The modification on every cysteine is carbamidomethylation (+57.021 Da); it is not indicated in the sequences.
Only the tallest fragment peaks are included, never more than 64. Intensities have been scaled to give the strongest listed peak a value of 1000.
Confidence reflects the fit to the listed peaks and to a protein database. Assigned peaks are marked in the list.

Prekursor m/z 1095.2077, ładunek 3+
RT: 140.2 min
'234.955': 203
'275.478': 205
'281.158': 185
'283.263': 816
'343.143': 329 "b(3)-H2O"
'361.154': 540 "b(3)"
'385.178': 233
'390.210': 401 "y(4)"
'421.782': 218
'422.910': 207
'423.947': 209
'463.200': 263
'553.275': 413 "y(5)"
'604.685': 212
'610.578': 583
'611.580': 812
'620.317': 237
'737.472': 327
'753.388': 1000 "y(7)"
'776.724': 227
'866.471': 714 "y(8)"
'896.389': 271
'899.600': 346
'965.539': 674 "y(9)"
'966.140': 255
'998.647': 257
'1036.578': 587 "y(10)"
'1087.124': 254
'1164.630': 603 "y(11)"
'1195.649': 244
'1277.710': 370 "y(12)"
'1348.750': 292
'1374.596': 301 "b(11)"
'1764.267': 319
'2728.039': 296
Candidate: MTQIMFETFNMPAMFVSIQAVLSLYASGR
How sure: 40%
Other contenders: MTQIMFETFNMPAMYVAIQAVLSLYASGR (30%); MTQMMFETFNLPAMFVSIQAVLSLYASGR (15%)

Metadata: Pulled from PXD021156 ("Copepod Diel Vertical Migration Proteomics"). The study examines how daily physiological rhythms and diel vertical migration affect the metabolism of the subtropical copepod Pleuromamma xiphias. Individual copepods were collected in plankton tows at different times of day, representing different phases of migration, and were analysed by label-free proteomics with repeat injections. Recorded for this sample: organism: Pleuromamma xiphias; material: whole body (single copepod); setting: open ocean, subtropical Atlantic, plankton tow. Proteins were cut into peptides with trypsin. Instrument = Q Exactive; fragmentation = HCD.